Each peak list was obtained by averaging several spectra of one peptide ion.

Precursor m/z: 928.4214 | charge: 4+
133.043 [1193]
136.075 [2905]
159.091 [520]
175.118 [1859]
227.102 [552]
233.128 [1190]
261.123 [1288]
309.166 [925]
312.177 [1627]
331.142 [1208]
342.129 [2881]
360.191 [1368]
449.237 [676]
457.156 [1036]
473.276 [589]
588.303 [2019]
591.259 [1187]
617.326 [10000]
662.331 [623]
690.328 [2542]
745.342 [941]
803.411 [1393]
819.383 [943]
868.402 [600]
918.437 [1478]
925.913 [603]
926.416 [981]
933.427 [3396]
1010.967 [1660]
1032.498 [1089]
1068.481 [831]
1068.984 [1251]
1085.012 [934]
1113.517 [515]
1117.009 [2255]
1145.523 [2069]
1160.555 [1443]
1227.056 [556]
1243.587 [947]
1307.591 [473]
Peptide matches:
  LGC[Carbamidomethyl]PYVLDPEDYGPNGLDIEWM[Oxidation]QVNSDPAHHR (prob. 0.99)
Mods: carbamidomethylation on C3 and oxidation on M22; Elemental formula: C162H236N44O53S2; Protein match: V-set and immunoglobulin domain-containing protein 8 (VSIG8, P0DPA2)
What each peak is:
y5 617.326
y8 933.427
Imm-Y 136.075
int DPE 342.129
b6 690.328
int PYVLD 588.303
y1 175.118
y17²⁺ 1010.967
y2 312.177
b8 918.437
y10 1160.555
b7 803.411
int PYV 360.191
int PY 261.123
b3 331.142
Imm-C(cam) 133.043
int PY-CO 233.128
b5 591.259
y9 1032.498
int DPED 457.156
y15²⁺+i 926.416
y11-CH4SO 1243.587
y7 819.383
y5²⁺ 309.166
y3 449.237
a6 662.331
y15²⁺ 925.913
y14²⁺ 868.402
int PYVL 473.276
int PE 227.102
Imm-W 159.091
y11 1307.591

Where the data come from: The sample comes from Homo sapiens. Precursors were fragmented using HCD.